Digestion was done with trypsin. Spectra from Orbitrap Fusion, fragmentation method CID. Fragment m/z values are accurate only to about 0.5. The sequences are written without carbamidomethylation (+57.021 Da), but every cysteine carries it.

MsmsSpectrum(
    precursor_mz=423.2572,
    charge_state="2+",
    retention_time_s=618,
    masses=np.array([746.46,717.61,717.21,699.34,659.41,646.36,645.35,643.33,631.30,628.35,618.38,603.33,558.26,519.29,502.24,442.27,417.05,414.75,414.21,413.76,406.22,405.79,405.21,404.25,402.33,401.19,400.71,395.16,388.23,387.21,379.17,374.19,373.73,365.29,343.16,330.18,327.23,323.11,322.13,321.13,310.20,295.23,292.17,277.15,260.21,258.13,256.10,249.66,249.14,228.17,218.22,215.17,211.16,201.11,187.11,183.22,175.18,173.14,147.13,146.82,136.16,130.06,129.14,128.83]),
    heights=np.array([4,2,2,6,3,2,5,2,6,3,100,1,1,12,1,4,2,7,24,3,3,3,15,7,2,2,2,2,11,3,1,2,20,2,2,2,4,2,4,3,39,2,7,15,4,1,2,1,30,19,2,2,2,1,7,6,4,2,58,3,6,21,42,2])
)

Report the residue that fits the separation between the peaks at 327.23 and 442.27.
The separation is 115.04, consistent with aspartate (D) at residue mass 115.03.

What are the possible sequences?
VKVDSVAK (good, 95%)

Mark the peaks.
129.14: y1-H2O | 147.13: y1 | 228.17: b2 | 260.21: y5++ | 327.23: b3 | 373.73: y7++ | 387.21: y4-NH3 | 404.25: y4 | 414.21: parent-H2O++ | 442.27: b4 | 519.29: y5 | 618.38: y6 | 628.35: b6 | 699.34: b7 | 746.46: y7

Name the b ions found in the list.
b2, b3, b4, b6 and b7.